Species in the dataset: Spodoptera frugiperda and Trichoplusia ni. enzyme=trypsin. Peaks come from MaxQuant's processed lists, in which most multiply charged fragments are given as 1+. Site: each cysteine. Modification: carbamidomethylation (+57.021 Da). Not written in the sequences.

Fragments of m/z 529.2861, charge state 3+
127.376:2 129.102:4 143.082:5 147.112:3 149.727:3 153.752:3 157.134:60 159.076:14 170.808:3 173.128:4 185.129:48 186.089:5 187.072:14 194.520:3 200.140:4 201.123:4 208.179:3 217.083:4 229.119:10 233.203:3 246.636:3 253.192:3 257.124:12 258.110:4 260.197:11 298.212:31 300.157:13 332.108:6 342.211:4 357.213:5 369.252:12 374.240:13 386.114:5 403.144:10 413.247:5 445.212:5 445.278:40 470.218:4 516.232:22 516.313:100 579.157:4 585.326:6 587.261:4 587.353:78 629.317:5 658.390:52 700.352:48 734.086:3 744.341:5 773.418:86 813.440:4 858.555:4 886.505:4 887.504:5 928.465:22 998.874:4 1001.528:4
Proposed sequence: ALLADTDIDAAAANLK
Reliability: 99%
Next best: none
Modifications: none | Formula: C68H116N18O25 | Calculated monoisotopic mass: 1584.8359 Da | Precursor mass error: +0.4 ppm | Bonds covered: 13 of 15 | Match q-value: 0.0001 | From protein: Rabankyrin-5 isoform X1 (LOC113502827, A0A7E5WJ48) | Residues: 1009-1024 | Observed mass: 1584.836 Da | Stretches of unproven order: A1-L2, D5-T6
Fragment ions: 147.11 y1; 260.20 y2; 374.24 y3; 445.28 y4; 516.31 y5; 587.35 y6; 658.39 y7; 773.42 y8; 886.51 y9; 1001.53 y10; 185.13 b2; 298.21 b3; 369.25 b4; 585.33 b6; 700.35 b7; 813.44 b8; 928.47 b9; 129.10 y1-H2O; 357.21 y3-NH3; 157.13 a2; 143.08 AA internal; 159.08 AD-CO internal; 186.09 AN internal; 187.07 AD internal; 201.12 DI-CO internal; 217.08 DT internal; 229.12 DI internal; 257.12 AAN internal; 258.11 DAA internal; 300.16 LAD internal; 332.11 DTD internal; 403.14 ADTD internal; 887.50 y9 iso1